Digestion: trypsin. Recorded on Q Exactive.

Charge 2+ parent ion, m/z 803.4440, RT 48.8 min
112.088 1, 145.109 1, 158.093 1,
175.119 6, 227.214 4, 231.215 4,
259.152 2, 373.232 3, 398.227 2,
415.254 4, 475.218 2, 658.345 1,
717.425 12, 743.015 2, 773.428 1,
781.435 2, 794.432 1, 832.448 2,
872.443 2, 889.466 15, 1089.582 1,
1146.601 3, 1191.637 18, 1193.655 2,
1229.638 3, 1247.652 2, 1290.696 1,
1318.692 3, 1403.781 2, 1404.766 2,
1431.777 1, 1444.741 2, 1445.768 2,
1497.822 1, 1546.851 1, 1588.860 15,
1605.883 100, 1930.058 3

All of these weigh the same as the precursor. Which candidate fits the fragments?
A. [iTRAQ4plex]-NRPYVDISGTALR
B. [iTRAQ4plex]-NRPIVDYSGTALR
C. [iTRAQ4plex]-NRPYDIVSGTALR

A, sequence [iTRAQ4plex]-NRPYVDISGTALR. Matched b and y ions per candidate: 12 for A, 9 for B and 9 for C.

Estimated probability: 99%
Peak identities:
| m/z | ion |
|---|---|
| 175.12 | y1 |
| 717.43 | y7 |
| 832.45 | y8 |
| 1191.64 | y11 |
| 259.15 | b1 |
| 415.25 | b2 |
| 889.47 | b6 |
| 1089.58 | b8 |
| 1146.60 | b9 |
| 1247.65 | b10 |
| 1318.69 | b11 |
| 1431.78 | b12 |
| 158.09 | y1-NH3 |
| 398.23 | b2-NH3 |
| 658.35 | b4-NH3 |
| 872.44 | b6-NH3 |
| 1229.64 | b10-H2O |
| 1290.70 | a11 |
| 1403.78 | a12 |
| 1605.88 | parent |
| 475.22 | int. PYVD |
| 112.09 | imm. R-NH3 |
| 145.11 | cleaved tag |